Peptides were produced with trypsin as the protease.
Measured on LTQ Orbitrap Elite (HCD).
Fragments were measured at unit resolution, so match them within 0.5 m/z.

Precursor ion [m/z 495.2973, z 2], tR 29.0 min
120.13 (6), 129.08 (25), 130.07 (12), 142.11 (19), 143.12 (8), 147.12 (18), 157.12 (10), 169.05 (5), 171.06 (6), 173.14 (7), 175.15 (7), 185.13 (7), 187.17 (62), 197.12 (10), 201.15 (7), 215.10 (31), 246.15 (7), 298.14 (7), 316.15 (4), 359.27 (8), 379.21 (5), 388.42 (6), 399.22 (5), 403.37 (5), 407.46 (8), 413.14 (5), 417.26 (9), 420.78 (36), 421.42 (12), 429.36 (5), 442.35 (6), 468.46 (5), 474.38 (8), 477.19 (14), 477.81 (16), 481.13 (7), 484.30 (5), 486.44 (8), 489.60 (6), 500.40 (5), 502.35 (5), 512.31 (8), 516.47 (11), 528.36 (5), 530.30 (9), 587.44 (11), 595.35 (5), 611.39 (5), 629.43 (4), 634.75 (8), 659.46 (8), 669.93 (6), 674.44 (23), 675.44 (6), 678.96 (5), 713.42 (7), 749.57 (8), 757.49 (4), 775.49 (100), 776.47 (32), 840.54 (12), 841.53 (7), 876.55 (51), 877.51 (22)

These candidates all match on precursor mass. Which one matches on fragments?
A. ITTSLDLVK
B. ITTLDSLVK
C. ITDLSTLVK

A - ITTSLDLVK. Matching b and y ions: 13 for A, 10 for B and 8 for C.

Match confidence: near certain
Marked peaks: y7 = 775.49, a2 = 187.17, y8 = 876.55, y7 M+1 = 776.47, b2 = 215.10, y1-18 = 129.08, y6 = 674.44, y8 M+1 = 877.51, y1 = 147.12, b5 = 516.47, y5 = 587.44, b2-18 = 197.12, precursor-18^2+ = 486.44, y3 = 359.27, y4 = 474.38, y2 = 246.15, b3-18 = 298.14, y6 M+1 = 675.44, b4 = 403.37, y7-18 = 757.49, b3 = 316.15